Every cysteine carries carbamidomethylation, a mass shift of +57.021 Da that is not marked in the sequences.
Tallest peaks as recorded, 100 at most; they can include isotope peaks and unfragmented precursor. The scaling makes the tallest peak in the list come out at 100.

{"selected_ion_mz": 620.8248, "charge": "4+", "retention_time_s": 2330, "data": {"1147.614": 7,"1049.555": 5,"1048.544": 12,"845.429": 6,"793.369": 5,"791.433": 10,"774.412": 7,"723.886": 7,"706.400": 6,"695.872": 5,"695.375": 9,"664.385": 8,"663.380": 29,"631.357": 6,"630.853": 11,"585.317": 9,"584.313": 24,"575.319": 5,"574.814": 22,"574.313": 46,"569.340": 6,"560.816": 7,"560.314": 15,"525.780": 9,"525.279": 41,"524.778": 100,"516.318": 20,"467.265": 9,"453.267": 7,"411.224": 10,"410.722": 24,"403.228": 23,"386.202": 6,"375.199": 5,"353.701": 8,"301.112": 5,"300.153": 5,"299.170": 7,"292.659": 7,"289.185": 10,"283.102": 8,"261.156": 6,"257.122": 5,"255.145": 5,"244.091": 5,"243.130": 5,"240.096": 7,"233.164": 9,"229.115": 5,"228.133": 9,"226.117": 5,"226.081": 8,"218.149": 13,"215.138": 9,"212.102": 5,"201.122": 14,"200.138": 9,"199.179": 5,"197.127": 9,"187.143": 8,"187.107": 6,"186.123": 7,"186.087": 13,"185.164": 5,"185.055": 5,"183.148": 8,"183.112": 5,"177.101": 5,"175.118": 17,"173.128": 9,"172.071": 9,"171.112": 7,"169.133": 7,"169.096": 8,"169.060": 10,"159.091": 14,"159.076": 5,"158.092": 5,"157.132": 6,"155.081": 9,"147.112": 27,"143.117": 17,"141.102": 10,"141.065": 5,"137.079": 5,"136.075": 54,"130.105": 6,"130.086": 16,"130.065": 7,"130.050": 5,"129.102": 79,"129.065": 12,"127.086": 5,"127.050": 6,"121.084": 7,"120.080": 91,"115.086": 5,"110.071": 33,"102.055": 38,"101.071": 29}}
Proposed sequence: VRLGEHNIEVLEGNEQFINAAK
How sure: secure
Next best: nothing close
Modifications: none
Error: -4.8 ppm
Share of listed intensity explained: 65%
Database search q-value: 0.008
Neutral mass: 2479.270 Da
Residues the ladder does not order: V1-E9, N14-E15, F17-I18
Fragment matches: 524.778 (b9++); 120.080 (b2-NH3++); 129.102 (y1-H2O); 574.313 (b10++); 525.279 (b9++ iso1); 102.055 (imm E); 110.071 (imm H); 101.071 (imm Q); 663.380 (y6); 147.112 (y1); 403.228 (y4); 574.814 (b10++ iso1); 143.117 (int(LG-CO)); 130.086 (y1-NH3); 201.122 (y2-NH3); 186.087 (int(NA)); 218.149 (y2); 1048.544 (b9); 630.853 (b11++); 289.185 (y3); 791.433 (y7); 233.164 (int(FI-CO)); 172.071 (int(GN)); 695.375 (b12++); 525.780 (b9++ iso2); 200.138 (y2-H2O); 228.133 (int(NI)); 283.102 (int(EGN-H2O)); 226.081 (int(NE-H2O)); 664.385 (y6 iso1); 171.112 (int(LG)); 774.412 (y7-NH3); 299.170 (int(INA)); 723.886 (b13++); 1147.614 (b10); 631.357 (b11++ iso1); 845.429 (b15++); 386.202 (y4-NH3); 261.156 (int(FI)); 158.092 (int(NA-CO)); 1049.555 (b9 iso1); 375.199 (int(FIN)); 300.153 (int(LGE)); 575.319 (b10++ iso2); 301.112 (int(EGN)); 244.091 (int(NE)); 695.872 (b12++ iso1); 257.122 (int(NAA))

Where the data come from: Derived from Homo sapiens. The sample: strain: HEK-293T; material: cell lysate; treatment: anti-Flag pull-down of Flag-S100A6; genotype: overexpression of Flag-S100A6; extract: anti-Flag immunoprecipitate, SDS-PAGE gel band. The peptides come from proteins digested with trypsin. Instrument and fragmentation method: Q Exactive, HCD.